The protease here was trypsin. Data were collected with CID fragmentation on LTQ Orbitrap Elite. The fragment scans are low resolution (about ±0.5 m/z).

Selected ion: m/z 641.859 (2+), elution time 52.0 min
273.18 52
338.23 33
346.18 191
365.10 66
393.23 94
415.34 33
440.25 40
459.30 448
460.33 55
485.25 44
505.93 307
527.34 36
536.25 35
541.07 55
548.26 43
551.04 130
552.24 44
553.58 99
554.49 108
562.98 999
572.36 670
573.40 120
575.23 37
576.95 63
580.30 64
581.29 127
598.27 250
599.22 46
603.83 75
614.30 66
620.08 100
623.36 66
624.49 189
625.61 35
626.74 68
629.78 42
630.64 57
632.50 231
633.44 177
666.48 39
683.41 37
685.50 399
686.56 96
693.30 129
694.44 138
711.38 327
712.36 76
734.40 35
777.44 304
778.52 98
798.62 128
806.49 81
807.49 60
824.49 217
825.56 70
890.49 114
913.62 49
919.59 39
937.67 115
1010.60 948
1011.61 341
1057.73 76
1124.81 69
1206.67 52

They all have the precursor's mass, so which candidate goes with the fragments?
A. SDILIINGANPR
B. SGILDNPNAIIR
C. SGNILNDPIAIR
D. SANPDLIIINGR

D, peptide SANPDLIIINGR. b and y ions that find a matching peak: 3 for A, 2 for B, 4 for C and 16 for D.

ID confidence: near certain, 99%
Labelled peaks: 346.18 [y3 +NGR], 459.30 [y4 +I], 572.36 [y5 +I], 685.50 [y6 +I], 798.62 [y7 +L], 913.62 [y8 +D], 1010.60 [y9 +P], 505.93 [y9++], 1124.81 [y10 +N], 562.98 [y10++], 273.18 [b3 +SAN], 485.25 [b5 +PD], 598.27 [b6 +L], 711.38 [b7 +I], 824.49 [b8 +I], 937.67 [b9 +I], 580.30 [b6-H2O], 581.29 [b6-NH3], 693.30 [b7-H2O], 694.44 [b7-NH3], 806.49 [b8-H2O], 919.59 [b9-H2O], 683.41 [a7], 460.33 [y4 M+1], 573.40 [y5 M+1], 599.22 [b6 M+1], 686.56 [y6 M+1], 712.36 [b7 M+1], 825.56 [b8 M+1], 1011.61 [y9 M+1]